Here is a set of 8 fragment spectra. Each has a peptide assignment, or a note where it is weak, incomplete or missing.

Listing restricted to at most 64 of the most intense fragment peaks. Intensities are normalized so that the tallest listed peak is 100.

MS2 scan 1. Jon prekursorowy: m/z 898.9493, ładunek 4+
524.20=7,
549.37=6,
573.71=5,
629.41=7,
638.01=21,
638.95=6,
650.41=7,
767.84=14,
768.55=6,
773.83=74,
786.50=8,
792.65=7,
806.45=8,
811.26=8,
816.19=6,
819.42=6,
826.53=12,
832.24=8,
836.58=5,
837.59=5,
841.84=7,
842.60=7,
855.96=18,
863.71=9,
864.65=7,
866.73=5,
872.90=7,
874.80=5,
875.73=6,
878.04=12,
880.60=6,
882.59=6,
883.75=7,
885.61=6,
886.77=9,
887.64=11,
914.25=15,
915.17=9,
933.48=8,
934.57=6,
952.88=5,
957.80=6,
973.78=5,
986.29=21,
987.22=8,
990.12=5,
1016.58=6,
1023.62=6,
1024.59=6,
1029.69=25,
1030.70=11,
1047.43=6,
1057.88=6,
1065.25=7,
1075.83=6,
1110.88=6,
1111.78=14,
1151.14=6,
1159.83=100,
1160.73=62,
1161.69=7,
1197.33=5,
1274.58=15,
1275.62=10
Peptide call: LDPHQWGVNVQPYSGSPANFEAFTALLKPHDR picked at isotope +1
Match confidence: 0.80
Also possible: LDPHQWGVNVQPYSGSPAN[Deamidated]FEAFTALLKPHDR (prob. 0.05)
The 1 Da shift has two readings: isotope or deamidation.
Peak labels, assuming the first: 986.29 y18++, 1029.69 y19++ +S, 1159.83 y21++ +PY, 773.83 y21+++, 933.48 b8+, 1047.43 b9+ +N, 1274.58 b11+ +VQ, 638.01 b11++, 811.26 b14++ +PYS, 1024.59 b19++, 806.45 a7+, 914.25 y16++ or y25-H2O+++, 934.57 b8+ isotope, 1275.62 b11+ isotope

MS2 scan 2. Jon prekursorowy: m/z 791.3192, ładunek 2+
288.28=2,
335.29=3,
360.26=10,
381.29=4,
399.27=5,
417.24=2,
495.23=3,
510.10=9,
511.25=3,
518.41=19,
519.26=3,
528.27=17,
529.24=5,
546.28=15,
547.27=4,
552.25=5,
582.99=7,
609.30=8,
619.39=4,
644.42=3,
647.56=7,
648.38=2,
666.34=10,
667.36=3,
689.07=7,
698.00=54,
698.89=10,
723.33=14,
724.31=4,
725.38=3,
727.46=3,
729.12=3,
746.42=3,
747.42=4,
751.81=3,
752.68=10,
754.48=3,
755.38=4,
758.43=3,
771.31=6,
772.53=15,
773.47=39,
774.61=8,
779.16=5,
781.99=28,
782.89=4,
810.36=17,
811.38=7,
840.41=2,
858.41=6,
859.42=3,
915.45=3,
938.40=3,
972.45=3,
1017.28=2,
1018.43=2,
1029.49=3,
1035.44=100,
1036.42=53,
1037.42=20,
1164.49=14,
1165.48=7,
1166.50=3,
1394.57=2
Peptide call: SVTEEPQSGGGGC[Carbamidomethyl]C[Carbamidomethyl]R picked at isotope +1
Match confidence: 0.90
Monoisotopic mass: 1579.6355 Da | Order not fixed by the main ion series: C14-R15
Peak labels: 335.29 y2+ +C[Carbamidomethyl]R, 495.23 y3+ +C[Carbamidomethyl], 552.25 y4+ +G, 609.30 y5+ +G, 666.34 y6+ +G, 723.33 y7+ +G, 810.36 y8+ +S, 938.40 y9+ +Q, 1035.44 y10+ +P, 1164.49 y11+ +E, 1394.57 y13+ +TE, 698.00 y13++, 747.42 y14++ +V, 288.28 b3+ +SVT, 417.24 b4+ +E, 546.28 b5+ +E, 771.31 b7+ +PQ, 858.41 b8+ +S, 915.45 b9+ +G, 972.45 b10+ +G, 1029.49 b11+ +G, 399.27 b4-H2O+, 528.27 b5-H2O+, 840.41 b8-H2O+, 518.41 y10++ or a5+, 781.99 precursor-H2O++, 547.27 b5+ isotope, 667.36 y6+ isotope, 724.31 y7+ isotope, 811.38 y8+ isotope, 859.42 b8+ isotope, 1036.42 y10+ isotope, 1165.48 y11+ isotope

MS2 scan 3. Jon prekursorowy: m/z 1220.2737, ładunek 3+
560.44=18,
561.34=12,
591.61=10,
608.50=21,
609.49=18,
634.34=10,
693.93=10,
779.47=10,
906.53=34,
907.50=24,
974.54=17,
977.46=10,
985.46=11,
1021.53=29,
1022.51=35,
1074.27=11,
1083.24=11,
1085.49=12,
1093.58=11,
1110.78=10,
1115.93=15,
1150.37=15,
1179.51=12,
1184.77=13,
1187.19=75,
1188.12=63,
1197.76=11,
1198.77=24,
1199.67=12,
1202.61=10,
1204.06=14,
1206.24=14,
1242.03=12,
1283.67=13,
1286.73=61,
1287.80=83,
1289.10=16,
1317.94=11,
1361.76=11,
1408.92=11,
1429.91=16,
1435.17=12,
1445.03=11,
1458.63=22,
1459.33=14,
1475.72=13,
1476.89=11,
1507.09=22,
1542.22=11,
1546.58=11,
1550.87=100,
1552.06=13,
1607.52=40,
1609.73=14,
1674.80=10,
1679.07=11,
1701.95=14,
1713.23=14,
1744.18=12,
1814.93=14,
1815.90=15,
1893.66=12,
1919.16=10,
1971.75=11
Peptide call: LFDAIPSPYDNQIQAENANN[Deamidated]GVAPPDLSYVVLGR
Match confidence: 0.15
Also possible: LFDAIPSPYDN[Deamidated]QIQAENANNGVAPPDLSYVVLGR (prob. 0.10); LFDAIPSPYDNQ[Deamidated]IQAENANNGVAPPDLSYVVLGR (prob. 0.05)
These differ only in where the modification sits.
Peak labels, assuming the first: 906.53 y8+, 1021.53 y9+ +D, 608.50 y11++ +PP, 1286.73 y12+ +A, 779.47 y15++ +N[Deamidated]GV, 1458.63 y27++, 1361.76 b12+, 1187.19 b22++, 1197.76 y11-H2O+, 560.44 b5+ or b10++, 907.50 y8+ isotope

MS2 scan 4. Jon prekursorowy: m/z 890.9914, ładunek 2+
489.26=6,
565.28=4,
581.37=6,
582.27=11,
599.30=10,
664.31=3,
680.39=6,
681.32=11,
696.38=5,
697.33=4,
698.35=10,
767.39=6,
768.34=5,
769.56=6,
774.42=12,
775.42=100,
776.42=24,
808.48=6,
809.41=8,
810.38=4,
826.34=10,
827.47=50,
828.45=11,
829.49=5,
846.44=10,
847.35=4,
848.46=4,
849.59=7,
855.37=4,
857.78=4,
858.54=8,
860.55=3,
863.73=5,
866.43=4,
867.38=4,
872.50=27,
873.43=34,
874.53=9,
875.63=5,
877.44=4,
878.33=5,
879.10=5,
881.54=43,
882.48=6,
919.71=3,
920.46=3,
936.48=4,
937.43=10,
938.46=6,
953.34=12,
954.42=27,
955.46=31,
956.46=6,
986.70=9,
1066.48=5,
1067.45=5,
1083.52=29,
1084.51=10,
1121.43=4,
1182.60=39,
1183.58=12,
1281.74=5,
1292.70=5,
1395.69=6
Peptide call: GTNLNVVQQPQIAATVK
Match confidence: 0.90
Monoisotopic mass: 1779.9843 Da | Order not fixed by the main ion series: G1-L4, P10-I12, A13-K17
Peak labels: 489.26 y5+, 827.47 y8+ +PQI, 955.46 y9+ +Q, 1083.52 y10+ +Q, 1182.60 y11+ +V, 1281.74 y12+ +V, 1395.69 y13+ +N, 599.30 b6+, 698.35 b7+ +V, 826.34 b8+ +Q, 954.42 b9+ +Q, 1292.70 b12+ +PQI, 1066.48 y10-NH3+, 581.37 b6-H2O+, 582.27 b6-NH3+, 680.39 b7-H2O+, 681.32 b7-NH3+, 808.48 b8-H2O+, 936.48 b9-H2O+, 937.43 b9-NH3+ or y9-H2O+, 881.54 precursor-H2O++, 828.45 y8+ isotope, 956.46 y9+ isotope, 1084.51 y10+ isotope, 1183.58 y11+ isotope

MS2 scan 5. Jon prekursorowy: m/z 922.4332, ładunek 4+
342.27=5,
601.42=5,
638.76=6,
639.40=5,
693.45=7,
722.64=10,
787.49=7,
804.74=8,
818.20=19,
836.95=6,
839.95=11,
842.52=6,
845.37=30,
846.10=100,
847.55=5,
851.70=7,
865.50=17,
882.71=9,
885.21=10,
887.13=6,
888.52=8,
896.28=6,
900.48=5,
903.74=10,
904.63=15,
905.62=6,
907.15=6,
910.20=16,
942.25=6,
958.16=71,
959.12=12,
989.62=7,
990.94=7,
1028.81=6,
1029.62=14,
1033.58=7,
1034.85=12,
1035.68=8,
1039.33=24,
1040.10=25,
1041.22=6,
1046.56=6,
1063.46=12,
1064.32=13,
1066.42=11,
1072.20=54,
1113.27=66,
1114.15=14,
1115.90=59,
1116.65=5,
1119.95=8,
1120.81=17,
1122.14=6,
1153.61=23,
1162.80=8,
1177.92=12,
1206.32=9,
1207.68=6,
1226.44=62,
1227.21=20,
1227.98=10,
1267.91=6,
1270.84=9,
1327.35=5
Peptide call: DLLMQDFAVIESVFYPSEGSN[Deamidated]LTPAHHYSDFR
Match confidence: 0.45
Also possible: DLLMQDFAVIESVFYPSEGSNLTPAHHYSDFR picked at isotope +1 (prob. 0.25); DLLMQ[Deamidated]DFAVIESVFYPSEGSNLTPAHHYSDFR (prob. 0.05)
Peak labels, assuming the first: 910.20 y16++, 958.16 y17++ +P, 639.40 y17+++, 1040.10 y18++ +Y, 1113.27 y19++ +F, 942.25 y25+++, 1029.62 y27+++ +DF, 1115.90 y29+++ +MQ, 1153.61 y30+++ +L, 342.27 b3+ +DLL, 601.42 b5+ +MQ, 1033.58 b9+, 845.37 b7-H2O+, 804.74 y21+++ or b14++, 1270.84 b23-H2O++ or y22++

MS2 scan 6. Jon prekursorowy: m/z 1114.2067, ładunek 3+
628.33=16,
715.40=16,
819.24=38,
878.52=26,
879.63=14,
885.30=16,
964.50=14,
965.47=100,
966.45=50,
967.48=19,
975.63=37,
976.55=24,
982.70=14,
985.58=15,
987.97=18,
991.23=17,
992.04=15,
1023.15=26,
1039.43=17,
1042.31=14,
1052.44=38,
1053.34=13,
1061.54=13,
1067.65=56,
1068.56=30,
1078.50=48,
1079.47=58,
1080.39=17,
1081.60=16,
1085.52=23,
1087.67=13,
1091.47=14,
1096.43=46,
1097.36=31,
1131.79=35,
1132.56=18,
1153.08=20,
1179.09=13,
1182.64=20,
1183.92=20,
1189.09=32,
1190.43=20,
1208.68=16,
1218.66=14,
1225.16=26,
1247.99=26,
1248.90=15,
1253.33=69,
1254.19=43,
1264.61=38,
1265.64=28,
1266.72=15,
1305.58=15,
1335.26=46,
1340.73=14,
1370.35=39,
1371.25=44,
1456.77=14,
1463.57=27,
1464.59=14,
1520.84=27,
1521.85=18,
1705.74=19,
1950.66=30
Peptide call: VSNN[Deamidated]GEAYGWKPSPSEPFQWISYNDVLVR
Match confidence: 0.25
Peak labels: 715.40 y6+, 878.52 y7+ +Y, 965.47 y8+ +S, 1078.50 y9+ +I, 1264.61 y10+ +W, 975.63 y16++, 1067.65 y18++ +PS, 1131.79 y19++ +K, 1253.33 y21++ +GW, 1370.35 y23++ +AY, 1463.57 y25++ +GE, 1520.84 y26++ +N[Deamidated], 1052.44 y27+++ +N, 1079.47 b10+, 1039.43 b19++, 1190.43 b11-NH3+, 819.24 y13++ or b8-NH3+, 1061.54 y9-NH3+ or b10-H2O+, 879.63 y7+ isotope, 966.45 y8+ isotope, 1080.39 b10+ isotope, 1265.64 y10+ isotope

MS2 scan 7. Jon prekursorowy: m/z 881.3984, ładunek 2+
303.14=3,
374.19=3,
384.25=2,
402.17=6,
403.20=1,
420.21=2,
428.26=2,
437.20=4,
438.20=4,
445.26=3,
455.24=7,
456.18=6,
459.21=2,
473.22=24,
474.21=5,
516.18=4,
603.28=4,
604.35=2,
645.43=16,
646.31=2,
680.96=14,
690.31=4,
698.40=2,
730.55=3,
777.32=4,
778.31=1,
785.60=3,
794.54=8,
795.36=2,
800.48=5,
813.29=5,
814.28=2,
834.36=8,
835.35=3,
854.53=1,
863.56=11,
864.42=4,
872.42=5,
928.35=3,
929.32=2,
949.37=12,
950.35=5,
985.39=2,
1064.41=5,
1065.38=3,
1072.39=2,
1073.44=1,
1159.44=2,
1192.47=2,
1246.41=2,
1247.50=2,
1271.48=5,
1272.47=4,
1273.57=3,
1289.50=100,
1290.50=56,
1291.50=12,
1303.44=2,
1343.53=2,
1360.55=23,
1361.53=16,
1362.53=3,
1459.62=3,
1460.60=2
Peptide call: SSQVAPQDN[Deamidated]GSSSGPTNK
Match confidence: 0.99
Monoisotopic mass: 1760.7813 Da | Order not fixed by the main ion series: P6-Q7, P15-K18
Peak labels: 459.21 y4+, 516.18 y5+ +G, 603.28 y6+ +S, 690.31 y7+ +S, 777.32 y8+ +S, 834.36 y9+ +G, 949.37 y10+ +N[Deamidated], 1064.41 y11+ +D, 1289.50 y13+ +PQ, 645.43 y13++, 1360.55 y14+ +A, 680.96 y14++, 1459.62 y15+ +V, 794.54 y16++ +Q, 303.14 b3+ +SSQ, 402.17 b4+ +V, 473.22 b5+ +A, 698.40 b7+ +PQ, 813.29 b8+ +D, 928.35 b9+ +N[Deamidated], 985.39 b10+ +G, 1072.39 b11+ +S, 1159.44 b12+ +S, 1246.41 b13+ +S, 1271.48 y13-H2O+, 455.24 b5-H2O+, 374.19 a4+, 445.26 a5+, 872.42 precursor-H2O++, 403.20 b4+ isotope, 474.21 b5+ isotope, 604.35 y6+ isotope, 778.31 y8+ isotope, 814.28 b8+ isotope, 835.35 y9+ isotope, 929.32 b9+ isotope, 950.35 y10+ isotope, 1065.38 y11+ isotope, 1073.44 b11+ isotope, 1247.50 b13+ isotope, 1290.50 y13+ isotope, 1361.53 y14+ isotope, 1460.60 y15+ isotope

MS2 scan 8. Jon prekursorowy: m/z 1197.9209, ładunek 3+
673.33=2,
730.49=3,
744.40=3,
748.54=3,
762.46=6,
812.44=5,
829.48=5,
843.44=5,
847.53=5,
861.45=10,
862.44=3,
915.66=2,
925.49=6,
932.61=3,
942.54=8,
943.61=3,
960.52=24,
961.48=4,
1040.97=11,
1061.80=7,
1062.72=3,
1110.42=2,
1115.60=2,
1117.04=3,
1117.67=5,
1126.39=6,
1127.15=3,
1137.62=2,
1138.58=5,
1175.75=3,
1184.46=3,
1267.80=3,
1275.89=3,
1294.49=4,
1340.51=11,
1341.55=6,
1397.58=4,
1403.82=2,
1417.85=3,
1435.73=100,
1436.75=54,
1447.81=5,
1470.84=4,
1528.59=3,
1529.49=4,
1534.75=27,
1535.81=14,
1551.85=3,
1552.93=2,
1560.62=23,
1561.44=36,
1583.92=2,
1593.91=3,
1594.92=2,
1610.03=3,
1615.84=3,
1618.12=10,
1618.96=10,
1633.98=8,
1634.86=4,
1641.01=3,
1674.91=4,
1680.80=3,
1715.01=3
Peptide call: NELDPETLEEAVEPVLFEDKPTGQFIIN[Deamidated]M[Oxidation]EK
Match confidence: 0.30
Also possible: NELDPETLEEAVEPVLFEDKPTGQ[Deamidated]FIINM[Oxidation]EK (prob. 0.15); LKITQFHGDLQGQSGPGFSWLAFDEDKESPTR (prob. 0.10)
Peak labels, assuming the first: 1294.49 y11+, 1447.81 y25++, 1560.62 y27++ +PE, 1040.97 y27+++, 1618.12 y28++ +D, 1674.91 y29++ +L, 1340.51 b12+ or y23++

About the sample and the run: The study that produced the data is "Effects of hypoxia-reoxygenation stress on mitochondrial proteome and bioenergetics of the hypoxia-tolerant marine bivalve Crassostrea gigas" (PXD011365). Origin (species): Magallana gigas. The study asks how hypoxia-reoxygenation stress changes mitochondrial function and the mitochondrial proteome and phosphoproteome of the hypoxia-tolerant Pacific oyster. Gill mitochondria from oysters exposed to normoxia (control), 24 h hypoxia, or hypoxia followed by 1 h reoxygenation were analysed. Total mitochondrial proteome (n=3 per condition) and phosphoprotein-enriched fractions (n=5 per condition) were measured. Proteolytic enzyme: trypsin. Fragment tolerance: 0.5 m/z.